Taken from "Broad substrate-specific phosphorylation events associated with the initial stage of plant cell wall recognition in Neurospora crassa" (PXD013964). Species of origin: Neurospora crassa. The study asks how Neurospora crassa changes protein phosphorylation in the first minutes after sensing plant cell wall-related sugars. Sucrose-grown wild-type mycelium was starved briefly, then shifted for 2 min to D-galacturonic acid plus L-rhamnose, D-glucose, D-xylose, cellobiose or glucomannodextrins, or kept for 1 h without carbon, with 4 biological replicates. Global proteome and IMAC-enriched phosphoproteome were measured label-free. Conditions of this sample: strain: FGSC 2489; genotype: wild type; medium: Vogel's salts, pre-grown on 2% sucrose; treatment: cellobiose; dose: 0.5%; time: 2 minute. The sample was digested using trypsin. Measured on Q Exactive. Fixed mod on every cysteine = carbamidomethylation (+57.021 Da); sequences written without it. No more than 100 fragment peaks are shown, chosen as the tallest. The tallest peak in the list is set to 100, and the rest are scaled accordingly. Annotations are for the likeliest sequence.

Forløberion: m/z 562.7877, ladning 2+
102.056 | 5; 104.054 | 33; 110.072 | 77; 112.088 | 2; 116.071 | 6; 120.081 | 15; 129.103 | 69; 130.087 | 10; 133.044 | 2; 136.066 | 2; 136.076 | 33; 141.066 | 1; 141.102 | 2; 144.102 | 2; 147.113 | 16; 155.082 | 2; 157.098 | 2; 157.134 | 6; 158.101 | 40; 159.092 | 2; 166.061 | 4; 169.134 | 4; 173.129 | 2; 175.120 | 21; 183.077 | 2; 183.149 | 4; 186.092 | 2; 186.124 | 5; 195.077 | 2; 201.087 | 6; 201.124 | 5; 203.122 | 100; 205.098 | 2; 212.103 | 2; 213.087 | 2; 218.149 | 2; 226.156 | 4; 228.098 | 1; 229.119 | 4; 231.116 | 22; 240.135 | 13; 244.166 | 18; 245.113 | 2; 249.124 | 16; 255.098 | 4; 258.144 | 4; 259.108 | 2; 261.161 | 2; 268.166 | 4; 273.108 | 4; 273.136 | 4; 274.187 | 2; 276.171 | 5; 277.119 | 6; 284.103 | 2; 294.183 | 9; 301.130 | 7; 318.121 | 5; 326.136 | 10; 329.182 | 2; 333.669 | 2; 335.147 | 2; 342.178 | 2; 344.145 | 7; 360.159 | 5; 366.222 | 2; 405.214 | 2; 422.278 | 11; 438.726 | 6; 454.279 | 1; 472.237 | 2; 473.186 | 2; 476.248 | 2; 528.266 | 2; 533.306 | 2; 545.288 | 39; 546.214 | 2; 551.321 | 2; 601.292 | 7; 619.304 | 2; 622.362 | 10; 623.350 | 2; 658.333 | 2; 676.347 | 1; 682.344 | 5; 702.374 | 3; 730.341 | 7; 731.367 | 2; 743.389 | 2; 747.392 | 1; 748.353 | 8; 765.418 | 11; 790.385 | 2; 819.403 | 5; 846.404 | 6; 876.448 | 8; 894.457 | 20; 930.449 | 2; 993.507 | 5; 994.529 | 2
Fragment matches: 147.113 -> y_1 | 294.183 -> y_2 | 422.278 -> y_3 | 551.321 -> y_4 | 622.362 -> y_5 | 765.418 -> y_6 | 894.457 -> y_7 | 231.116 -> b_2 | 360.159 -> b_3 | 129.103 -> y_1-H2O | 130.087 -> y_1-NH3 | 276.171 -> y_2-H2O | 533.306 -> y_4-H2O | 876.448 -> y_7-H2O | 438.726 -> y_7-H2O(2+) | 203.122 -> a_2 | 326.136 -> int. EE[Methyl]A-H2O | 329.182 -> int. AEK | 344.145 -> int. EE[Methyl]A | 405.214 -> int. EKF | 473.186 -> int. EE[Methyl]AE | 476.248 -> int. AEKF | 102.056 -> immonium E | 104.054 -> immonium M | 120.081 -> immonium F
Interpretation: MVEE[Methyl]AEKFK (90%)
Modifications: methylation on E4
Calculated monoisotopic mass: 1123.5583 Da
Precursor error: +2.2 ppm
Bonds covered: 7 of 8
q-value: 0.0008
Measured neutral mass: 1123.561 Da
Order not shown by the fragments: M1-V2